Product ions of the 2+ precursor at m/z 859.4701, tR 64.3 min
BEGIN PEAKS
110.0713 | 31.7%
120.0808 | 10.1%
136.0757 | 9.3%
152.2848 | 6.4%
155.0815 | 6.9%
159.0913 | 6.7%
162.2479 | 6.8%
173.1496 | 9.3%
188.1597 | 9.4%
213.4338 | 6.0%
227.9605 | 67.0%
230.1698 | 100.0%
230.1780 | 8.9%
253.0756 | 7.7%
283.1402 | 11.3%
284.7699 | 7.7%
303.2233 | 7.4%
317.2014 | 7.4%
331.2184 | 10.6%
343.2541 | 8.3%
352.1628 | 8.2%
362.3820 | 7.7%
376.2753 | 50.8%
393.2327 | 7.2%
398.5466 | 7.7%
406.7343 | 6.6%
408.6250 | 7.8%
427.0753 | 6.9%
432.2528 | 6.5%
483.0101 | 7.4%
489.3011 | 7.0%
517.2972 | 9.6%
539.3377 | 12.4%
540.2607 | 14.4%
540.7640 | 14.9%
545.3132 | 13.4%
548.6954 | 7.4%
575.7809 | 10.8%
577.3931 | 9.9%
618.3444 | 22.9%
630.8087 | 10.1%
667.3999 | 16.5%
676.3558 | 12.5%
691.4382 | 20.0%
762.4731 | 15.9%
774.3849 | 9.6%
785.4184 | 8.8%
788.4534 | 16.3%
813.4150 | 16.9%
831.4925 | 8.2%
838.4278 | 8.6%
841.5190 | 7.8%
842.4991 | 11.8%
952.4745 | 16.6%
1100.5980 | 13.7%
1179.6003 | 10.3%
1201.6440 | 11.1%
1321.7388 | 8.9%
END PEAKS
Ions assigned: 376.2753 (y1 +K[+229.1629]), 539.3377 (y2 +Y), 667.3999 (y3 +Q), 1100.5980 (y7), 1201.6440 (y8 +T), 331.2184 (b1 +[+229.1629]-T), 517.2972 (b2 +W), 618.3444 (b3 +T), 838.4278 (b5 +YG), 952.4745 (b6 +N), 1179.6003 (b8 +VQ), 303.2233 (a1), 489.3011 (a2), 136.0757 (imm Y), 159.0913 (imm W), 230.1698 (tag ion)
Best candidate: [+229.1629]-TWTYGNVQYK[+229.1629]
ID confidence: 0.99
Mods: a TMT 6/10/11-plex tag on the N-terminus and a TMT 6/10/11-plex tag on K10; Matched intensity: 39%; Bond coverage: 8 of 9; Precursor neutral mass: 1716.926 Da; Order not fixed by the main ion series: Y4-G5

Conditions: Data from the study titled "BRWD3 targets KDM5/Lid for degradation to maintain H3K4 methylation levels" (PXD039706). Organism(s): Drosophila melanogaster. The sample: material: embryos; time: 18-24 h after egg laying; extract: anti-HA immunoprecipitation; mixed conditions: BRWD3-HA IP and Oregon-R control IP, 3 replicates each. Protein digestion was performed with trypsin. Mass spectrometer: Orbitrap Fusion. Fragmentation method: HCD.